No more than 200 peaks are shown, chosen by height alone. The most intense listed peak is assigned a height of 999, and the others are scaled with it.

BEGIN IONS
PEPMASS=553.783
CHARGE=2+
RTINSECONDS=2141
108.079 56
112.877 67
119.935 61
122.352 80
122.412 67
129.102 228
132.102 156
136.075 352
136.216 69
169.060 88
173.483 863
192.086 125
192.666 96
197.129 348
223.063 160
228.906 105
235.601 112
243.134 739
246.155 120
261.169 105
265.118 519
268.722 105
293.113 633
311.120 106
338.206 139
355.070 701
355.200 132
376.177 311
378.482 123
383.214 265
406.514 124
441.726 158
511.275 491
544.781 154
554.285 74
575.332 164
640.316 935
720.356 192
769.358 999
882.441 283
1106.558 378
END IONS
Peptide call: [-17.0265]-QLLEEQHRA [0.99]
Modified residues: cyclisation to pyroglutamate on the N-terminus
Molecular formula: C47H75N15O16
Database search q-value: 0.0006
Species: Homo sapiens
Neutral mass: 1105.551 Da
Stretches of unproven order: Q1-L2, R8-A9
Labelled peaks: y6 at 769.358, y5 at 640.316, y4 at 511.275, prec at 1106.558, a2 at 197.129, y6-H2O^2+ at 376.177, y7 at 882.441, y3 at 383.214, y7^2+ at 441.726, prec-H2O^2+ at 544.781, b3 at 338.206, y2 at 246.155

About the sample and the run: Source species: Homo sapiens. Experimental condition: run type: fraction series; strain: SK-N-MC expressing HLA-A*02:01; material: cells; health: Ewing sarcoma; treatment: untreated; extract: HLA class I peptides (bb7.2 immunoprecipitation); fraction: 10. These are peptides measured without any protease digest. Measured on Orbitrap Fusion.